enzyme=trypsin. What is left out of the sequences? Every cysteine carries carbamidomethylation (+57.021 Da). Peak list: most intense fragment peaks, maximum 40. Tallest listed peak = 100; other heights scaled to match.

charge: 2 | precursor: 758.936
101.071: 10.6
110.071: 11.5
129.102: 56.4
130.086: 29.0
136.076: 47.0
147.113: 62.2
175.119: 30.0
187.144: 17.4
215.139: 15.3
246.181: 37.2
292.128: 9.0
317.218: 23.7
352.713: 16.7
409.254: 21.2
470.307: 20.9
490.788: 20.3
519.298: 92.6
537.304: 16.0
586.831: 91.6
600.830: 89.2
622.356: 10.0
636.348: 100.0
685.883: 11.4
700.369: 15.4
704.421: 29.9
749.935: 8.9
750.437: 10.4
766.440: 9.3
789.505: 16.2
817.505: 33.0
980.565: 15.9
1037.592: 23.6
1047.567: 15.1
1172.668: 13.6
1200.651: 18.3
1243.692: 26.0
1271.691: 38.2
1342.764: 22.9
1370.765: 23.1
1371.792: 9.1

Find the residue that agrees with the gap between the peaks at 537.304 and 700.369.
Difference 163.065, in line with tyrosine (Y) (residue mass 163.063).

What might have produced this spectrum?
TLVRPHIYGYAVK
Certainty: firm

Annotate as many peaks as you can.
imm H = 110.071, y1-H2O+ = 129.102, y1-NH3+ = 130.086, imm Y = 136.076, y1+ = 147.113, a2+ = 187.144, b2+ = 215.139, y2+ = 246.181, internal GYA = 292.128, y3+ = 317.218, b6++ = 352.713, b7++ = 409.254, b4+ = 470.307, b8++ = 490.788, b9++ = 519.298, y5+ = 537.304, b10++ = 600.830, b11++ = 636.348, b12++ = 685.883, y6+ = 700.369, b6+ = 704.421, prec-H2O++ = 749.935, prec-H2O++ M+1 = 750.437, a7+ = 789.505, b7+ = 817.505, b8+ = 980.565, b9+ = 1037.592, y9+ = 1047.567, b10+ = 1200.651, a11+ = 1243.692, b11+ = 1271.691, a12+ = 1342.764, b12+ = 1370.765

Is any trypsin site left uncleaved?
Missed sites: 0.

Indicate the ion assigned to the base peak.
m/z 636.348, ion b11++, the first 11 residues (TLVRPHIYGYA), charge 2+.

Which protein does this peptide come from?
Thiol methyltransferase 1A2 (Tmt1a2, Q76I24), residues 232 to 244; the same sequence is also encoded elsewhere (other genes: 2).